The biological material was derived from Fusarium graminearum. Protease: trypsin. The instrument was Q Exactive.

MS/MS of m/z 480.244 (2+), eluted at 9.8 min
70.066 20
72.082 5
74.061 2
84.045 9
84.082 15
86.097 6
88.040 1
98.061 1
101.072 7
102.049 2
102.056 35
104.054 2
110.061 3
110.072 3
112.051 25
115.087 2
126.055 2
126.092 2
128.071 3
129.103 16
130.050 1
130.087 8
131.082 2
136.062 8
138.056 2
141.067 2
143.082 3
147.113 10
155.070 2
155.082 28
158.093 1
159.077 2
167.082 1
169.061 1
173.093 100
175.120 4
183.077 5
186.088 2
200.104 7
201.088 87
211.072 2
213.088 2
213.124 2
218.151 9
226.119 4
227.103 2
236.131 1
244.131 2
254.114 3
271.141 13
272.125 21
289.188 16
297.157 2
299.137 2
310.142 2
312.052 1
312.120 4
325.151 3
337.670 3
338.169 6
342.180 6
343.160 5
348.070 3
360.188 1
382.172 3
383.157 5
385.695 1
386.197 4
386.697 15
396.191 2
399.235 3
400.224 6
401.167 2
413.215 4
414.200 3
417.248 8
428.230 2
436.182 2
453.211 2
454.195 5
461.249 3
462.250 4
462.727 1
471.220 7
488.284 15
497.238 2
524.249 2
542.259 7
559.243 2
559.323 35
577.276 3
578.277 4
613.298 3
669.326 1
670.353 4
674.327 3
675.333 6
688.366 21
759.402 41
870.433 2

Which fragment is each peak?
y(1) +K	147.113
y(2) +A	218.151
y(3) +A	289.188
y(4) +Q	417.248
y(5) +A	488.284
y(6) +A	559.323
y(7) +E	688.366
y(8) +A	759.402
b(2) +AE	201.088
b(3) +A	272.125
b(4) +E	401.167
y(1)-H2O	129.103
y(1)-NH3	130.087
y(4)-H2O	399.235
y(4)-NH3	400.224
y(5)-NH3²⁺	236.131
y(7)-H2O	670.353
y(9)-H2O	870.433
b(2)-H2O	183.077
b(3)-H2O	254.114
b(4)-H2O	383.157
b(5)-H2O	454.195
a(2)	173.093
a(3)	244.131
internal AA-CO	115.087
internal AA	143.082
internal AQ	200.104
internal AAQ	271.141
internal AAQA	342.180
internal AEAA	343.160
imm(E-H2O)	84.045
imm(K-NH3)	84.082
imm(Q)	101.072
imm(E)	102.056

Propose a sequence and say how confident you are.
AEAEAAQAAK, 0.99